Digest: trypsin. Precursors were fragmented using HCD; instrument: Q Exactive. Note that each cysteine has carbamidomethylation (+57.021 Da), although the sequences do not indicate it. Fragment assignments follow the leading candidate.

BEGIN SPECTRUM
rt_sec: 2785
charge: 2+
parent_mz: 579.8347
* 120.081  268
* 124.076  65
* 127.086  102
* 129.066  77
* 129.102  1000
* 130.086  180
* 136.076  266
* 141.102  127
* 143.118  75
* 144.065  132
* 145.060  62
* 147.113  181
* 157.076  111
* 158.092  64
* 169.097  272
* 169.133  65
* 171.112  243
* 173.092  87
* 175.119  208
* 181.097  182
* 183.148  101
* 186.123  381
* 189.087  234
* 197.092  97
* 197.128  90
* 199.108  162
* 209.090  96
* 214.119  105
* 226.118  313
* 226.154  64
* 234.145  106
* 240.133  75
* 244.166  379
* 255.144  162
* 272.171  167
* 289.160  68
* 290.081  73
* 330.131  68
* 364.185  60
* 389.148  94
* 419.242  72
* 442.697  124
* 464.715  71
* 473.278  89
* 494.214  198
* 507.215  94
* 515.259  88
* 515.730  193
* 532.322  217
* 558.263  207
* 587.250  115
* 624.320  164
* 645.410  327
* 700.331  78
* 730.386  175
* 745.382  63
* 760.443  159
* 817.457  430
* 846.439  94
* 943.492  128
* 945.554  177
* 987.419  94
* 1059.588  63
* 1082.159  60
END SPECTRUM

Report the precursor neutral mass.
1157.655 Da. Working: subtract the proton mass 1.00728 from the m/z, then multiply by 2.

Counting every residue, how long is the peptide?
Length: 10 residues.

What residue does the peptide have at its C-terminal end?
R, arginine.

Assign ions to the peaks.
175.119 is y1 +R, 272.171 is y2 +P, 419.242 is y3 +F, 532.322 is y4 +L, 645.410 is y5 +I, 760.443 is y6 +D, 817.457 is y7 +G, 945.554 is y8 +K, 473.278 is y8^2+, 1059.588 is y9 +N, 214.119 is b2 +VN, 158.092 is y1-NH3, 255.144 is y2-NH3, 197.092 is b2-NH3, 186.123 is a2, 120.081 is F immonium

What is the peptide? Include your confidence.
{"VNKGDILFPR": 0.99}